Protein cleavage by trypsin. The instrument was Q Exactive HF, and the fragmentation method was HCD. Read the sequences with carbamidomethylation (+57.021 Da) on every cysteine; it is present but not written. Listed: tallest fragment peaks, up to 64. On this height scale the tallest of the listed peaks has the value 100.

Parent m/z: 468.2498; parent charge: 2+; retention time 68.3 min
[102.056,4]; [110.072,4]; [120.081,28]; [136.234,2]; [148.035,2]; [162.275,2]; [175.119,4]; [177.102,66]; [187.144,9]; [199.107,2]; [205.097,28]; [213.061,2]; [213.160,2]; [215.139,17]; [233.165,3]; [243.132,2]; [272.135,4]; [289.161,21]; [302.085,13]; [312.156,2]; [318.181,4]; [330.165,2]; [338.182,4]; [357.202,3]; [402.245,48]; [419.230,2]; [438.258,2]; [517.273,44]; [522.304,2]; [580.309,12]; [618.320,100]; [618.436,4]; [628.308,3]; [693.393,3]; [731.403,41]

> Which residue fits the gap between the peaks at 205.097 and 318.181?
gap=113.084; residue=leucine or isoleucine (L/I); residue mass=113.084

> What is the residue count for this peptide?
The peptide has 9 residues.

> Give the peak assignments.
175.119 -> y1, 289.161 -> y3, 402.245 -> y4, 517.273 -> y5, 618.320 -> y6, 731.403 -> y7, 205.097 -> b2, 318.181 -> b3, 419.230 -> b4, 272.135 -> y3-NH3, 357.202 -> y7-H2O²⁺, 177.102 -> a2, 187.144 -> internal IT-CO, 215.139 -> internal IT, 312.156 -> internal ITD-H2O, 330.165 -> internal ITD, 120.081 -> immonium F

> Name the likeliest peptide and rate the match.
* GFITDIGGR: 0.99